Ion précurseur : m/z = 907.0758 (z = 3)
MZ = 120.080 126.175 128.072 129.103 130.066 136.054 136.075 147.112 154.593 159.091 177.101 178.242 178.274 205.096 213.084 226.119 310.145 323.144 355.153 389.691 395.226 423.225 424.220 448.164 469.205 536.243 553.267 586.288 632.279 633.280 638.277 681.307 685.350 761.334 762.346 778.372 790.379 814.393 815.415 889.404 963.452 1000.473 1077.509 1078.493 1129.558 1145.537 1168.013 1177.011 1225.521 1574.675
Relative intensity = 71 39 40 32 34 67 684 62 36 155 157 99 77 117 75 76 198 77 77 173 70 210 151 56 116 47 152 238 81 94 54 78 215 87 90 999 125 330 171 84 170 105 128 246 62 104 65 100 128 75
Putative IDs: {"GFYPPDIYVEWQM(+15.99)NGQPQENYK": "very likely"}
Error: -0.2 ppm
Backbone bonds with an ion: 9 of 21
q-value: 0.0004
Fragment assignments: 147.112: y1; 424.220: y3; 553.267: y4; 681.307: y5; 778.372: y6; 389.691: y6++; 963.452: y8; 1077.509: y9; 205.096: b2; 790.379: b7; 129.103: y1-H2O; 536.243: y4-NH3; 761.334: y6-NH3; 889.404: y7-NH3; 1168.013: y19-NH3++; 177.101: a2; 226.119: int QP; 423.225: int PPDI; 469.205: int PQEN; 586.288: int PPDIY; 120.080: imm F; 136.075: imm Y; 159.091: imm W

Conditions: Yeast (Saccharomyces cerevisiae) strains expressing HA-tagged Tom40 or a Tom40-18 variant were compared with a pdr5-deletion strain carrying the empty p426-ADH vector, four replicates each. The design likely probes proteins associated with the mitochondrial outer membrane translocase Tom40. Proteolytic enzyme: trypsin. Precursor fragmentation: HCD.